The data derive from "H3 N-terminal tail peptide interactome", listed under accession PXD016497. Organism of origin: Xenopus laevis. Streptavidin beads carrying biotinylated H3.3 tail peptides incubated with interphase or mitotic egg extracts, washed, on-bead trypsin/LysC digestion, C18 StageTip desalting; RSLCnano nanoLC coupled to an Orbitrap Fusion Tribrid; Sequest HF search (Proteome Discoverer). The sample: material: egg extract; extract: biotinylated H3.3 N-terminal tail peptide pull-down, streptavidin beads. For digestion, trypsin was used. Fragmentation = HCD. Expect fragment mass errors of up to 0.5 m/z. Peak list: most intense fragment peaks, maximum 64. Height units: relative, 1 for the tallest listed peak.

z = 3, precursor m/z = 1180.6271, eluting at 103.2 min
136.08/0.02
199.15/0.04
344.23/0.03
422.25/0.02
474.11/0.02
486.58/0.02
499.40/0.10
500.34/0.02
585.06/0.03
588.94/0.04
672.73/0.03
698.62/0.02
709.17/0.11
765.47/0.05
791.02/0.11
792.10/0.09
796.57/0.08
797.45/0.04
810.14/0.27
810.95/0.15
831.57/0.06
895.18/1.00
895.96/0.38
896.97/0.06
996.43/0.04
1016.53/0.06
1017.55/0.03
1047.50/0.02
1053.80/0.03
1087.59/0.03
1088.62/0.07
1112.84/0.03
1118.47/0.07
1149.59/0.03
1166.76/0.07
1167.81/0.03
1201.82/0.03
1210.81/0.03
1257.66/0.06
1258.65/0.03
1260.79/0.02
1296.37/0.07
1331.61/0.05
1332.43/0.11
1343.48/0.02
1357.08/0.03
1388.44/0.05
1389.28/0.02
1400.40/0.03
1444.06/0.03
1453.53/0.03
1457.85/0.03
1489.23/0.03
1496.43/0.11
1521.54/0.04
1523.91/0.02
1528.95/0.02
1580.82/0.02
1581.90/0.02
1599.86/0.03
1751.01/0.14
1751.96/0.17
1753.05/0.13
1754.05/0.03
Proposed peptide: GMPTYSQLAATSLLSQQYAASLGLAGYPSIPVRK, 0.90
Calculated mass: 3538.8494 Da; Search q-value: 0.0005; Protein's organism: Xenopus laevis; Measured neutral mass: 3538.859 Da; Order not fixed by the main ion series: G1-Q7, L8-A9, T11-S12, S15-Y18, S21-L22, G23-L24, G26-Y27, P28-I30, P31-K34
Annotated peaks: 499.40 is y4; 796.57 is y7; 1296.37 is y25^2; 1166.76 is y22^2; 1016.53 is y9; 1257.66 is y12; 765.47 is b7; 1388.44 is y27^2; 797.45 is y7 isotope; 1258.65 is y12 isotope; 1053.80 is y20^2; 1457.85 is y14; 1017.55 is y9 isotope; 1599.86 is y16; 1087.59 is y10; 1581.90 is y16-H2O; 1260.79 is y24^2; 1528.95 is y15; 500.34 is y4 isotope; 136.08 is immonium Y